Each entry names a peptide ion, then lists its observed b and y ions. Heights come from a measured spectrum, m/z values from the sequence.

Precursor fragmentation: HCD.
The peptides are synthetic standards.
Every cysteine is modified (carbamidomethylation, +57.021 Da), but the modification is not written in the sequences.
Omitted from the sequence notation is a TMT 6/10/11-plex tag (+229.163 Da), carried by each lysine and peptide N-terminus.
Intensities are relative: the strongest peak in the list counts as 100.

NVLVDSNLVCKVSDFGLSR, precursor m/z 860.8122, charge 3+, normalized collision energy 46
175.119 28 y1
262.151 7 y2
344.213 100 b1
375.235 2 y3
432.257 7 y4
443.282 61 b2
556.366 46 b3
579.325 55 y5
655.434 10 b4
694.352 4 y6
770.461 22 b5
781.384 5 y7
857.493 6 b6
880.452 3 y8
971.536 10 b7

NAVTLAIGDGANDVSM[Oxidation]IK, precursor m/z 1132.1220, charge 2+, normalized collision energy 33
344.213 19 b1
376.276 48 y1
415.250 38 b2
489.360 16 y2
514.319 65 b3
615.366 45 b4
723.427 14 y4
728.450 56 b5
799.488 100 b6
822.496 15 y5
912.572 53 b7
969.593 11 b8
1051.566 5 y7
1084.620 35 b9
1179.624 27 y9
1212.679 8 b11
1351.672 23 y11
1441.748 13 b13
1464.757 13 y12
1535.794 11 y13

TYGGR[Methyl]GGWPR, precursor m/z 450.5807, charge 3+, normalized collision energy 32
136.589 3 y2²⁺
175.119 44 y1
229.629 3 y3²⁺
272.172 22 y2
331.218 13 b1
371.709 5 y6²⁺
389.724 12 b5²⁺
400.220 4 y7²⁺
418.235 8 b6²⁺
428.730 9 y8²⁺
446.746 21 b7²⁺
458.251 13 y3
494.281 13 b2
510.262 31 y9²⁺
515.273 16 y4
539.785 100 b8²⁺
551.303 18 b3
572.294 59 y5
588.312 26 b9²⁺
608.324 29 b4

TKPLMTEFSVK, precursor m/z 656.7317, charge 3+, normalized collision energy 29
344.742 38 b2²⁺
376.276 33 y1
449.810 27 b4²⁺
475.344 22 y2
515.330 45 b5²⁺
562.376 45 y3
565.854 48 b6²⁺
630.375 100 b7²⁺
703.910 64 b8²⁺
709.445 43 y4
747.426 40 b9²⁺
796.960 19 b10²⁺
819.489 9 y10²⁺
838.487 16 y5
939.535 20 y6
1070.575 8 y7
1280.712 8 y9